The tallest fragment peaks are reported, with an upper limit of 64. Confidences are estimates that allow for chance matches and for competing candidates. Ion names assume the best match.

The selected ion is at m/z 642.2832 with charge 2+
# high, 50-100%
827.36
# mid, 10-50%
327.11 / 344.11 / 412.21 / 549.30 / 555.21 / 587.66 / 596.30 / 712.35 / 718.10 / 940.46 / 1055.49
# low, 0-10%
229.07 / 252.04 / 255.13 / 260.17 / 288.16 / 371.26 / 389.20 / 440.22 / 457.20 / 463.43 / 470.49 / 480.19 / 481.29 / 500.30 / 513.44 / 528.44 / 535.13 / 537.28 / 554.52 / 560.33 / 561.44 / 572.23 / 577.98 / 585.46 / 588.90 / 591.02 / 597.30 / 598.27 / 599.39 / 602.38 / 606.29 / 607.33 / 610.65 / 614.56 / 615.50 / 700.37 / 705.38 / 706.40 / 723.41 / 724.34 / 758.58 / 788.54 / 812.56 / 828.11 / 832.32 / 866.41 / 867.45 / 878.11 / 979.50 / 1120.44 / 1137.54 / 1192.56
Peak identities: y2 +LK 260.17, y3 +E 389.20, y4 +C(+57.02) 549.30, y5 +Y 712.35, y6 +D 827.36, y7 +I 940.46, y8 +D 1055.49, b2 +(+57.02)-NG 229.07, b3 +D 344.11, b4 +I 457.20, b5 +D 572.23, b9 1137.54, y3-H2O 371.26, b3-NH3 327.11, b4-NH3 440.22, b5-NH3 555.21, b9-NH3 1120.44
Sequences that fit:
#1 (+57.02)-NGDIDYC(+57.02)ELK: 30%
#2 something else: 70%
Measured neutral mass: 1282.552 Da

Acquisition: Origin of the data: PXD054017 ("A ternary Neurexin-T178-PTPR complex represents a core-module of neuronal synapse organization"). Species listed for the study: Mus musculus and Rattus norvegicus. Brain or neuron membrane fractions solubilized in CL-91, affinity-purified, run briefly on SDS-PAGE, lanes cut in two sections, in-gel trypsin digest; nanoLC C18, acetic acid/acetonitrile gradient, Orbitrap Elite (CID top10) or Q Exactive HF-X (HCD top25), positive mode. Recorded for this sample: material: brain membrane fraction; treatment: affinity purification with anti-NRX1-3; method: Orbitrap Elite, CID top10. Protein digestion was performed with trypsin. Fragment tolerance: 0.5 m/z.